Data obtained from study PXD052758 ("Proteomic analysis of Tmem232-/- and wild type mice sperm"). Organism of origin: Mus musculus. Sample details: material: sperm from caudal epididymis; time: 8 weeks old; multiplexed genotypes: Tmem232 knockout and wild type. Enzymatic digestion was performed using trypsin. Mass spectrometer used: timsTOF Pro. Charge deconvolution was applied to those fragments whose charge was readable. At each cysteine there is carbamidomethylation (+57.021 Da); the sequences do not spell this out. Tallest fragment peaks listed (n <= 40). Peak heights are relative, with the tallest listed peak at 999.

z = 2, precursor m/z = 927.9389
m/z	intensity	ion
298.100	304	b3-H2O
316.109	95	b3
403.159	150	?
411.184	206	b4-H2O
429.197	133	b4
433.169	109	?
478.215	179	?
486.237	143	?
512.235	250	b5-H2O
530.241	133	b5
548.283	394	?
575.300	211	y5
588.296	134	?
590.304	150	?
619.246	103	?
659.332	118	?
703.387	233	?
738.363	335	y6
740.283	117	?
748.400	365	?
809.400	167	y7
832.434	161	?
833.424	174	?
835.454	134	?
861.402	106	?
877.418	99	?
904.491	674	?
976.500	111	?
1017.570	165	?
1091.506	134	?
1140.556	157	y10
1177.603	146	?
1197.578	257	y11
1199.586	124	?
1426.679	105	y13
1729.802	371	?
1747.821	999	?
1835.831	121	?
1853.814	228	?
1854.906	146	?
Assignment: (+26)-DSSITQGPSFAYGELEK
Chance of being right: 90%
Other contenders: none found
PTMs: an acetaldehyde adduct on the N-terminus
Theoretical neutral mass: 1853.8683 Da
Bond coverage: 8 of 16
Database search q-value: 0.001
Taxon: Mus musculus